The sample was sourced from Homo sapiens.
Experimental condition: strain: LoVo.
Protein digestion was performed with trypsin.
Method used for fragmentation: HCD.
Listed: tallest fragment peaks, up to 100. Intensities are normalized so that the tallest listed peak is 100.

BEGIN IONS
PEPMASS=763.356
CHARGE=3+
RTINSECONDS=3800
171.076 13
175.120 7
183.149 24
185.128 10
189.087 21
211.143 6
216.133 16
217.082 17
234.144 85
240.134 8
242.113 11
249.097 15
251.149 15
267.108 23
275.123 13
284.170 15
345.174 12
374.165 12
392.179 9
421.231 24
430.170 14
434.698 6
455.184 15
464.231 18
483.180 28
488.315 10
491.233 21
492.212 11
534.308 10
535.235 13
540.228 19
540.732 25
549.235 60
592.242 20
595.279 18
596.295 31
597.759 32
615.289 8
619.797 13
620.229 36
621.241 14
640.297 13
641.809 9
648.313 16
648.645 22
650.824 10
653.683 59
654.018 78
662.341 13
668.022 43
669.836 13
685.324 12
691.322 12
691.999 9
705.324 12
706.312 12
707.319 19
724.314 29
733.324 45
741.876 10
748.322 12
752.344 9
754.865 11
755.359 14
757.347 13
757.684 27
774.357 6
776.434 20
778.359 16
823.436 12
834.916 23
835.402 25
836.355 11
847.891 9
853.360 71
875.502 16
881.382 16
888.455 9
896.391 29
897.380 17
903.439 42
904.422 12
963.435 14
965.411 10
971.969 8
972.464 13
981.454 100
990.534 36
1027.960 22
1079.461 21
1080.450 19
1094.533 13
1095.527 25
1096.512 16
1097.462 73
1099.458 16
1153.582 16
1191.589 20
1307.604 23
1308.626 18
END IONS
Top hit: SEEHHLYSNPIKEEMTESK [0.99]
Modified residues: none; Chemical formula: C97H150N26O36S; Theoretical neutral mass: 2287.0427 Da; Species: Homo sapiens; Order taken from the database: S1-E2, S18-K19
Fragment matches: 234.144 = y2+; 464.231 = y4+; 595.279 = y5+; 724.314 = y6+; 853.360 = y7+; 981.454 = y8+; 491.233 = y8++; 1094.533 = y9+; 1191.589 = y10+; 596.295 = y10++; 778.359 = y13++; 834.916 = y14++; 903.439 = y15++; 971.969 = y16++; 648.313 = y16+++; 217.082 = b2+; 483.180 = b4+; 733.324 = b6+; 896.391 = b7+; 492.212 = b8++; 1097.462 = b9+; 549.235 = b9++; 597.759 = b10++; 1307.604 = b11+; 963.435 = b16++; 1027.960 = b17++; 216.133 = y2-H2O+; 345.174 = y3-H2O+; 706.312 = y6-H2O+; 965.411 = b8-H2O+; 1079.461 = b9-H2O+; 1080.450 = b9-NH3+; 540.228 = b9-H2O++; 774.357 = b13-NH3++; 189.087 = a2+; 455.184 = a4+; 757.347 = precursor-H2O+++; 757.684 = precursor-NH3+++; 183.149 = int PI-CO; 211.143 = int PI; 249.097 = int EH-H2O; 251.149 = int HL; 267.108 = int EH; 275.123 = int HH; 540.732 = b9-H2O++ isotope; 648.645 = y16+++ isotope; 972.464 = y16++ isotope